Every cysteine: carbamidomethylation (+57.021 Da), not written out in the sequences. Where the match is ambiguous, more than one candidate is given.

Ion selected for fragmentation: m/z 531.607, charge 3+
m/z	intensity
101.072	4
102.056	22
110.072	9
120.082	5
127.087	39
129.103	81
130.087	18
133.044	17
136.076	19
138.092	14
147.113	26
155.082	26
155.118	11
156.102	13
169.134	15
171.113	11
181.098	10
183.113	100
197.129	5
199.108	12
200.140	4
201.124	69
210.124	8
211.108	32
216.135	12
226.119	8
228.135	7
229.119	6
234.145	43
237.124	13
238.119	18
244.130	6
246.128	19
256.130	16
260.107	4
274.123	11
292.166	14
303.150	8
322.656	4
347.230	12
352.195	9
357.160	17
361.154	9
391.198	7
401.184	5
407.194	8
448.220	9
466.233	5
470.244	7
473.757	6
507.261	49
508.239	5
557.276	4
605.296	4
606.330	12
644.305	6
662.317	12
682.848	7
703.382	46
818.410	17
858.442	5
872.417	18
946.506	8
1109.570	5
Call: EVGPTYKDPVCLSK
Estimated probability: 99%
Molecular formula: C70H113N17O23S | Monoisotopic mass: 1591.7916 Da | Explained intensity: 76% | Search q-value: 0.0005 | Taxon: Equus caballus | Neutral mass: 1591.799 Da
Interpreted peaks:
y1 +K 147.113
y2 +S 234.145
y3 +L 347.230
y4 +C 507.261
y5 +V 606.330
y6 +P 703.382
y6²⁺ 352.195
y7 +D 818.410
y8 +K 946.506
y8²⁺ 473.757
y9 +Y 1109.570
y12²⁺ +GPT 682.848
b2 +EV 229.119
y1-H2O 129.103
y1-NH3 130.087
y2-H2O 216.135
b2-H2O 211.108
b5-H2O 466.233
b8-H2O 872.417
a1 102.056
a2 201.124
int. GP-CO 127.087
int. GP 155.082
int. PV-CO 169.134
int. PT-CO 171.113
int. PT-H2O 181.098
int. PV 197.129
int. PT 199.108
int. GPT-H2O 238.119
int. KD 244.130
int. CL-CO 246.128
int. GPT 256.130
int. VC 260.107
int. CL 274.123
int. YK 292.166
int. PVC 357.160
int. CLS 361.154
int. YKD 407.194
int. PVCL 470.244
int. TYKD 508.239
int. PVCLS 557.276
int. PTYKD 605.296
imm. C(cam) 133.044
imm. Y 136.076

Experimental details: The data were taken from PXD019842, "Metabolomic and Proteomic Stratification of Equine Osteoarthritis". Species of origin: Equus caballus. Peptides were produced with trypsin as the protease. The experiment used Q Exactive as its mass spectrometer.